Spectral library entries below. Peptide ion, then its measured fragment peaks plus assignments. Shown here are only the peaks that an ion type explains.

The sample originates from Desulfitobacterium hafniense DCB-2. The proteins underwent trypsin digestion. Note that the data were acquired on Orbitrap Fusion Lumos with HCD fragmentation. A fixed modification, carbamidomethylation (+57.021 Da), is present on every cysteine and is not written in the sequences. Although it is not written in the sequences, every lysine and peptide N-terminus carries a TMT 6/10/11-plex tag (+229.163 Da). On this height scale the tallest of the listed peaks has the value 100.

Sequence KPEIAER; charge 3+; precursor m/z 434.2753
102.056	6	imm(E)
112.088	6	imm(R-NH3)
158.094	14	y1-NH3+
175.121	75	y1+
230.172	100	whole tag
287.138	6	y2-NH3+
294.220	24	b1++
340.190	16	int. PEI
358.175	8	y3-NH3+
375.202	11	y3+
407.270	64	b3++
411.227	6	int. PEIA
463.813	24	b4++
488.287	30	y4+
499.331	18	b5++
587.434	7	b1+
617.331	10	y5+
697.357	9	y6-NH3+
714.384	78	y6+
Probability correct: 99%